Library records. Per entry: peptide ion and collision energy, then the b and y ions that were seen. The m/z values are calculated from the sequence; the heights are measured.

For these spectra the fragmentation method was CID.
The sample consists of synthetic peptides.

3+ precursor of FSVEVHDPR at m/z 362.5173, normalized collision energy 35
175.119 34 y1+
194.103 1 y3++
235.108 20 b2+
262.632 5 y4++
272.172 39 y2+
312.167 17 y5++
334.176 5 b3+
376.688 6 y6++
387.199 6 y3+
407.690 12 b7++
426.222 100 y7++
456.217 2 b8++
463.219 2 b4+
469.738 66 y8++
524.258 4 y4+
562.287 1 b5+
623.326 1 y5+
752.369 1 y6+

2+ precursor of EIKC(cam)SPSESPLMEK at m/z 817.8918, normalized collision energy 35
243.134 1 b2+
276.155 3 y2+
371.229 3 b3+
401.692 1 b7++
407.196 6 y3+
417.207 1 y7++
466.213 1 b8++
509.250 4 y9++
520.280 2 y4+
531.260 14 b4+
552.766 1 y10++
558.255 2 b10++
614.798 2 b11++
617.333 26 y5+
618.292 16 b5+
632.781 4 y11++
680.318 2 b12++
696.828 100 y12++
704.365 33 y6+
715.344 2 b6+
744.839 4 b13++
753.371 65 y13++
802.376 2 b7+
833.407 4 y7+
920.439 7 y8+
931.419 7 b8+
1017.492 84 y9+
1018.451 38 b9+
1104.524 69 y10+
1115.504 1 b10+
1228.588 4 b11+
1264.555 61 y11+
1359.628 5 b12+
1392.650 3 y12+
1488.671 7 b13+
1505.734 1 y13+

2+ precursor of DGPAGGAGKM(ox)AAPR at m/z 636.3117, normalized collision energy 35
270.108 2 b3+
272.172 4 y2+
341.146 1 b4+
343.209 2 y3+
356.175 1 b9++
373.703 1 y7++
398.167 1 b5+
409.221 1 y8++
414.246 2 y4+
429.692 1 b10++
437.732 2 y9++
455.188 1 b6+
465.211 1 b11++
466.243 6 y10++
500.729 1 b12++
501.761 1 y11++
526.226 2 b7+
549.256 1 b13++
550.287 12 y12++
561.281 4 y5+
578.798 100 y13++
583.247 1 b8+
689.376 2 y6+
711.342 1 b9+
746.398 7 y7+
817.435 3 y8+
858.377 1 b10+
874.456 6 y9+
929.415 1 b11+
931.478 7 y10+
1000.452 4 b12+
1002.515 2 y11+
1097.504 1 b13+
1099.568 1 y12+
1156.589 1 y13+

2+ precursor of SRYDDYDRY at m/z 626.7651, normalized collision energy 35
182.081 1 y1+
244.140 5 b2+
261.619 1 b4++
338.182 48 y2+
366.153 1 y5++
400.664 1 b6++
407.204 3 b3+
423.667 1 y6++
453.209 16 y3+
458.178 1 b7++
505.199 2 y7++
522.231 49 b4+
583.249 1 y8++
616.273 62 y4+
637.258 100 b5+
731.299 34 y5+
800.321 8 b6+
846.326 12 y6+
915.348 55 b7+
1009.390 17 y7+
1071.449 1 b8+
1165.491 1 y8+

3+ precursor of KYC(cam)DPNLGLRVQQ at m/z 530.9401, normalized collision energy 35
275.135 2 y2+
284.115 1 b4++
292.166 1 b2+
322.198 1 y5++
350.709 5 y6++
374.203 3 y3+
389.663 4 b6++
407.251 6 y7++
446.205 37 b7++
452.196 3 b3+
464.272 3 y8++
474.716 10 b8++
530.305 1 y4+
531.258 1 b9++
567.223 9 b4+
570.312 2 y10++
609.308 11 b10++
643.389 7 y5+
650.327 3 y11++
658.843 13 b11++
700.410 22 y6+
722.872 100 b12++
731.859 5 y12++
778.319 10 b6+
813.494 2 y7+
891.403 4 b7+
927.537 1 y8+
948.424 1 b8+
1024.590 1 y9+
1061.508 1 b9+
1299.647 1 y11+
1316.678 1 b11+

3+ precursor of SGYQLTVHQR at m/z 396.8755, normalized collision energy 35
145.061 13 b2+
175.119 2 y1+
220.622 7 y3++
270.156 4 y4++
303.178 12 y2+
308.124 10 b3+
320.680 19 y5++
377.222 49 y6++
436.183 5 b4+
440.236 7 y3+
441.251 38 y7++
522.783 100 y8++
539.305 3 y4+
549.267 4 b5+
551.294 34 y9++
640.353 3 y5+
650.314 1 b6+
749.383 1 b7+
753.437 4 y6+
881.495 1 y7+

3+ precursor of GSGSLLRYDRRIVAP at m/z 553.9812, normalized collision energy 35
187.108 3 y2+
202.082 1 b3+
278.184 1 y5++
286.176 1 y3+
289.114 1 b4+
336.195 1 b7++
356.235 100 y6++
399.260 1 y4+
402.198 2 b5+
413.748 2 y7++
417.727 1 b8++
475.241 2 b9++
495.280 6 y8++
515.282 1 b6+
555.361 1 y5+
573.331 2 y9++
629.873 10 y10++
631.342 5 b11++
671.383 2 b7+
686.415 3 y11++
687.884 2 b12++
711.462 4 y6+
729.931 13 y12++
737.418 10 b13++
758.441 11 y13++
772.936 13 b14++
801.957 1 y14++
826.489 1 y7+
834.447 1 b8+
949.474 43 b9+
989.553 1 y8+
1105.575 1 b10+
1258.738 1 y10+

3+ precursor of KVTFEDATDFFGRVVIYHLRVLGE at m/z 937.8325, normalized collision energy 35
287.171 1 y5++
303.168 1 b5++
318.166 1 y3+
329.218 1 b3+
396.200 1 b7++
412.243 1 y7++
417.234 2 y4+
476.287 1 b4+
504.238 1 b9++
550.317 1 y9++
573.336 2 y5+
599.851 4 y10++
605.329 2 b5+
649.385 1 y11++
651.306 1 b11++
679.817 1 b12++
686.420 4 y6+
720.356 5 b6+
727.436 4 y12++
755.946 4 y13++
757.867 4 b13++
791.393 7 b7+
807.402 13 b14++
823.478 6 y7+
829.480 4 y14++
856.936 6 b15++
892.441 3 b8+
913.478 6 b16++
960.528 7 y16++
986.542 6 y8+
995.009 2 b17++
1007.468 9 b9+
1011.052 11 y17++
1046.571 36 y18++
1063.539 3 b18++
1099.626 7 y9+
1104.084 29 y19++
1120.081 4 b19++
1154.536 1 b10+
1168.605 23 y20++
1198.694 4 y10+
1242.140 31 y21++
1247.666 1 b21++
1292.663 100 y22++
1297.763 3 y11+
1301.605 1 b11+
1332.719 4 b23++
1342.198 35 y23++
1358.626 1 b12+
1453.864 1 y12+
1510.885 1 y13+
1514.727 1 b13+
1613.796 1 b14+
1657.954 1 y14+
1712.864 1 b15+
1805.022 1 y15+
1825.948 1 b16+
1989.012 1 b17+